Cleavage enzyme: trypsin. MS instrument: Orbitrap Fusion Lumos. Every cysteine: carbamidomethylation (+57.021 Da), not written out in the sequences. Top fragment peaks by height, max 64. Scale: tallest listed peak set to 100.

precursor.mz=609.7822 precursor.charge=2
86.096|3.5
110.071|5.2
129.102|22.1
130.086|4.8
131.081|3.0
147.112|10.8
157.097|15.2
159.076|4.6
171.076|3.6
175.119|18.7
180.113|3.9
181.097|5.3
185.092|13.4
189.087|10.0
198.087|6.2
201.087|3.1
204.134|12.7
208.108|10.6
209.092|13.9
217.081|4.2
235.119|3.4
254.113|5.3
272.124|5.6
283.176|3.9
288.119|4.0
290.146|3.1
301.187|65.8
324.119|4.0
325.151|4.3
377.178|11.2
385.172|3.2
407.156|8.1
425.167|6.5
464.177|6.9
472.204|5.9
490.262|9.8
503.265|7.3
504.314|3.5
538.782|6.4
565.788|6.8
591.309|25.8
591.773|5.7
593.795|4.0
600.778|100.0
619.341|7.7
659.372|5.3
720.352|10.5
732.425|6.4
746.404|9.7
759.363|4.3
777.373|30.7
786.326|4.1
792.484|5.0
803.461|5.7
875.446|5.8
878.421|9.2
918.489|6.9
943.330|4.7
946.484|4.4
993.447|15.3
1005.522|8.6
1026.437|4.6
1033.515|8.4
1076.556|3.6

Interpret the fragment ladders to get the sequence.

With m/z 609.7822 and charge 2+, the precursor has a neutral mass of 1217.550 Da.

y-ion ladder, read starting at the C-terminus, from H2O plus a proton (19.018):
y1 175.119: +156.101 = R
y2 290.146: +115.027 = D
y3 377.178: +87.032 = S
y4 490.262: +113.084 = L/I
y5 591.309: +101.047 = T
y6 720.352: +129.043 = E
y7 777.373: +57.021 = G
y8 878.421: +101.048 = T
y9 993.447: +115.026 = D
Spacing between the final y ion and MH+: 225.11 = a gap that may be P + Q (this step gives no order)

Putting the steps together: <225.11>DTGETLSDR. This is not a full sequence. Each L may be isoleucine.

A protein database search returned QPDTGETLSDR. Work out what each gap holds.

225.11 Da is QP, whose residues add up to 225.111.
Peptide mass: 1217.552 Da (calculated).

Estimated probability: 0.99
Annotation: 600.778 [prec-H2O++] | 777.373 [y7] | 591.309 [y5] | 175.119 [y1] | 993.447 [y9] | 209.092 [b2-NH3] | 377.178 [y3] | 208.108 [b2-H2O] | 720.352 [y6] | 189.087 [int. DT-CO] | 490.262 [y4] | 878.421 [y8] | 425.167 [b4-NH3] | 1026.437 [b10-H2O] | 159.076 [int. TG] | 759.363 [y7-H2O] | 217.081 [int. DT] | 288.119 [int. TGE] | 324.119 [b3-NH3] | 86.096 [immonium L/I] | 290.146 [y2] | 131.081 [int. TG-CO]
Likely interfering peptide: SPSAESGTSIPGK (2+, m/z 609.30): 147.112 [y1] | 185.092 [b2] | 204.134 [y2] | 272.124 [b3] | 301.187 [y3] | 472.204 [b5] | 659.372 [y7] | 746.404 [y8] | 875.446 [y9] | 946.484 [y10] | 1033.515 [y11]